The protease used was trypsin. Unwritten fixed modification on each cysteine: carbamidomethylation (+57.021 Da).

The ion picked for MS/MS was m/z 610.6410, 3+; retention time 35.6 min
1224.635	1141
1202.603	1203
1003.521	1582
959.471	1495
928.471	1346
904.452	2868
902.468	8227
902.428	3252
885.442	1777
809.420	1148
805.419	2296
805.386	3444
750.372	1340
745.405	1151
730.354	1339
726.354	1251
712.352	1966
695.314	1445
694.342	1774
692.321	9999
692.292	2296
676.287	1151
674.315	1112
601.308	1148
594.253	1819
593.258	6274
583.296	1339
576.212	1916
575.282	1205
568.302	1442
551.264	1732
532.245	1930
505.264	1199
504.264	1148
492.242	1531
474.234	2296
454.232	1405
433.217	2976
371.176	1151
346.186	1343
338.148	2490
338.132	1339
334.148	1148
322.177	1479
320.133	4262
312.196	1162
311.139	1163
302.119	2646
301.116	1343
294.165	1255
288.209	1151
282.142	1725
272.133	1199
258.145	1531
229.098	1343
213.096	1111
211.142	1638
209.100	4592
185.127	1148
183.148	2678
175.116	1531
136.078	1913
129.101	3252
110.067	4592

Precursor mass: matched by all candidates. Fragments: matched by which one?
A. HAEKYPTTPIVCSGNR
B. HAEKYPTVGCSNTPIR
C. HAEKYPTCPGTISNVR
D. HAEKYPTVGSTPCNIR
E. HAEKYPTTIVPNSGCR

Selected: A, HAEKYPTTPIVCSGNR.

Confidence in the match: 0.99
Fragment annotation: 136.078 (imm. Y); 175.116 (y(1)); 209.100 (b(2)); 272.133 (y(2)-NH3); 312.196 (internal TPI); 320.133 (b(3)-H2O); 338.148 (b(3)); 346.186 (y(3)); 433.217 (y(4)); 576.212 (y(5)-NH3); 593.258 (y(5)); 601.308 (y(11) 2+); 674.315 (y(6)-H2O); 692.321 (y(6)); 726.354 (b(6)); 805.386 (y(7)); 885.442 (y(8)-NH3); 902.468 (y(8)); 928.471 (b(8)); 1003.521 (y(9))